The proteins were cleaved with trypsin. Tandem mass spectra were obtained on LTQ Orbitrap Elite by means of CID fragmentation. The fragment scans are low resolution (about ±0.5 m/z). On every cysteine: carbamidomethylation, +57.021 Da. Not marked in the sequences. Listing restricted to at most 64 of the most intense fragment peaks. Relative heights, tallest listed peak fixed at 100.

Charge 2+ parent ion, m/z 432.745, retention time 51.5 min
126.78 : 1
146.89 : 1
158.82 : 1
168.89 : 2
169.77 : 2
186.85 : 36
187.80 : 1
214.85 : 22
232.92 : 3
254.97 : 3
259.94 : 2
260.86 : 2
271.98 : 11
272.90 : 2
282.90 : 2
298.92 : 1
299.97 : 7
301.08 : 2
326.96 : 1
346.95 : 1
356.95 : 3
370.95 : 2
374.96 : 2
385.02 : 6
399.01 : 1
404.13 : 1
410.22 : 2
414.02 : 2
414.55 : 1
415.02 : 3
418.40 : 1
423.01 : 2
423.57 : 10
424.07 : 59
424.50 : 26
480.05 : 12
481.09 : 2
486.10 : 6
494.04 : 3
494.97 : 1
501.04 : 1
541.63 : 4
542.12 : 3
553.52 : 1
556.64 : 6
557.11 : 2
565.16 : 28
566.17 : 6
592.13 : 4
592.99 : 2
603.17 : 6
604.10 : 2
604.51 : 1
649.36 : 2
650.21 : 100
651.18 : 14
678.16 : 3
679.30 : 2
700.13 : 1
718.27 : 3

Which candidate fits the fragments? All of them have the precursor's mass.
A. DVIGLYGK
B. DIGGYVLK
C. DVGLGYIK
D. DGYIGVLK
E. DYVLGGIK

C

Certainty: very strong, 99%
Ion assignments:
a2 186.85
b2 214.85
b3-NH3 254.97
b3 271.98
b4 385.02
precursor-H2O^2+ 423.57
precursor-NH3^2+ 424.50
y4 480.05
y4 isotope 481.09
y6 650.21
y6 isotope 651.18
b7 718.27